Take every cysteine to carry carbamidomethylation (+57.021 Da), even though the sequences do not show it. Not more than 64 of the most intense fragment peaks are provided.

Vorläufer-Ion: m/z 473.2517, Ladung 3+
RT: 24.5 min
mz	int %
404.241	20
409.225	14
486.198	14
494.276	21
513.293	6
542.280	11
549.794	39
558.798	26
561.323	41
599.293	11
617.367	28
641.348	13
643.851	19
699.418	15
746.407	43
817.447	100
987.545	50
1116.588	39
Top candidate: MGIEGIAENVKEK (confidence 99%)
Modifications: none | Precursor mass error: +3.5 ppm | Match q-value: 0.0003 | Order not fixed by the main ion series: G2-I3, G5-I6, N9-K13
Peaks accounted for: 409.225 (y7(2+)), 494.276 (y9(2+)), 549.794 (y10-18(2+)), 558.798 (y10(2+)), 617.367 (y5), 643.851 (y12(2+)), 746.407 (y6), 817.447 (y7), 987.545 (y9), 1116.588 (y10)

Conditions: Organism of origin: Arabidopsis thaliana. The sample was digested using trypsin. Acquisition was done on Q Exactive.